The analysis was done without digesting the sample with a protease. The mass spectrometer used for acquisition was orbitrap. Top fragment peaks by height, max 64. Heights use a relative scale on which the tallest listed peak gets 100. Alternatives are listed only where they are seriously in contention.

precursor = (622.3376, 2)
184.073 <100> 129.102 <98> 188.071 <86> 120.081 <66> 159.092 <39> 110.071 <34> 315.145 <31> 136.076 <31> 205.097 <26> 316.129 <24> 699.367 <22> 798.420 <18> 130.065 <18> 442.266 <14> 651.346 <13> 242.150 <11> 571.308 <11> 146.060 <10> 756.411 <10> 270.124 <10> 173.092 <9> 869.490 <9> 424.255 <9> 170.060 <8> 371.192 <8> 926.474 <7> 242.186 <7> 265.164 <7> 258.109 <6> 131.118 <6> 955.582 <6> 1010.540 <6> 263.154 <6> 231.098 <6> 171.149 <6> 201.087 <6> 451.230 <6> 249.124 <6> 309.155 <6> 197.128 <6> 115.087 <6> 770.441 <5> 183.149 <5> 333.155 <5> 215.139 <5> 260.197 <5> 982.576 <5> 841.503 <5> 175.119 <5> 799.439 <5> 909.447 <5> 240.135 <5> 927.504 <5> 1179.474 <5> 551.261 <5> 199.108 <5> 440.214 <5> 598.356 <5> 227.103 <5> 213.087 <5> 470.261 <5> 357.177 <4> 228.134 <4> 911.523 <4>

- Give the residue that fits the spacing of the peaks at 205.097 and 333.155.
  Observed 128.058, residue mass 128.059, matched to glutamine (Q).

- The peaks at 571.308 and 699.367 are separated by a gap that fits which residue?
  Delta = 128.059; match: glutamine (Q) (residue mass 128.059).

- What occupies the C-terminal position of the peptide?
  Tryptophan, W.

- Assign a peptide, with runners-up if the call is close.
  AEKLEQVLQW (99%)

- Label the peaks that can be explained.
    159.092 immonium W
  173.092 a2
  201.087 b2
  205.097 y1
  315.145 y2-H2O
  316.129 y2-NH3
  333.155 y2
  357.177 internal-EQV
  371.192 internal-LEQ
  424.255 b4-H2O
  442.266 b4
  470.261 internal-LEQV
  571.308 b5
  699.367 b6
  911.523 b8

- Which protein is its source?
  Extended synaptotagmin-1 (ESYT1, Q9BSJ8), residues 455 to 464.